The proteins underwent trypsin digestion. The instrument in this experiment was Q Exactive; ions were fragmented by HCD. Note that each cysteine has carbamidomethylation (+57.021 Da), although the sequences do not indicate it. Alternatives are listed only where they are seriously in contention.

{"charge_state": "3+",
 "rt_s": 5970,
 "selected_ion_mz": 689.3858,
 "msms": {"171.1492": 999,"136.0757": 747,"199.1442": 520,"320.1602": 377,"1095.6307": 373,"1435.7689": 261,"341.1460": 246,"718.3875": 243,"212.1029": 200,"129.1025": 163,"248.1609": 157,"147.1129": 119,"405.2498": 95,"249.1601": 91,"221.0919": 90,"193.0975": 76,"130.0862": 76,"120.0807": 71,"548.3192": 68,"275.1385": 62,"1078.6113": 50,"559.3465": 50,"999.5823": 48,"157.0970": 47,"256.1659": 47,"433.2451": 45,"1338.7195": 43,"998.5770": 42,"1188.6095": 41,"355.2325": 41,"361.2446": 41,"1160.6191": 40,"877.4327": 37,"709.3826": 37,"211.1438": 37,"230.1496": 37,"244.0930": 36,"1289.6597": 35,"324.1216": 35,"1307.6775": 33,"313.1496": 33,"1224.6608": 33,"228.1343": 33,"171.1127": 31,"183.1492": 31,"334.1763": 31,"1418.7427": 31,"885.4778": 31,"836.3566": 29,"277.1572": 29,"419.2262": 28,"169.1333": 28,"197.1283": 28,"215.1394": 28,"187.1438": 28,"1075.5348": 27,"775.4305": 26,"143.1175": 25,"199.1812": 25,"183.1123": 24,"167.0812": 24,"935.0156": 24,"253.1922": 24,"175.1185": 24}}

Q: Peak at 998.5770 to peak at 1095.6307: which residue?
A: The residue mass of proline (P) is 97.0528, which matches the gap of 97.0537.

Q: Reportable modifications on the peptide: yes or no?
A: No, none.

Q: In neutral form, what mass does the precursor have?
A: The expression (m/z − 1.00728) × 3 evaluates to 2065.136 Da.

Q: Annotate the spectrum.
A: y1 = 147.1129, y2 = 248.1609, y3 = 361.2446, y5 = 559.3465, y8 = 998.5770, y9 = 1095.6307, y9^2 = 548.3192, y11 = 1338.7195, y12 = 1435.7689, y12^2 = 718.3875, b2 = 199.1442, b4 = 355.2325, y1-H2O = 129.1025, y1-NH3 = 130.0862, y2-H2O = 230.1496, y9-NH3 = 1078.6113, y12-NH3 = 1418.7427, y12-H2O^2 = 709.3826, a2 = 171.1492, internal VG = 157.0970, internal IP-CO = 183.1492, internal TL-CO = 187.1438, internal GY-CO = 193.0975, internal TL-H2O = 197.1283, internal IP = 211.1438, internal PN = 212.1029, internal TL = 215.1394, internal GY = 221.0919, internal NE = 244.0930, internal YI-CO = 249.1601, internal VVG = 256.1659, internal YI = 277.1572, internal VGY = 320.1602, internal GYI = 334.1763, internal PNE = 341.1460, internal VVGY = 419.2262, internal VGYI = 433.2451, imm. Y = 136.0757, y8 iso1 = 999.5823

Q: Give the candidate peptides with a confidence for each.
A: VVVGYIPNEPPRWPTLTK
Assignment confidence: 0.99

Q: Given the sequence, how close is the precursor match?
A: A theoretical m/z of 689.3860 puts the error at -0.2 ppm.

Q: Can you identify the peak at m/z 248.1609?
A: At m/z 248.1609: y2, corresponding to the last 2 residues (TK), charge 1+.

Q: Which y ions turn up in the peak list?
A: y1, y2, y3, y5, y8, y9, y11 and y12.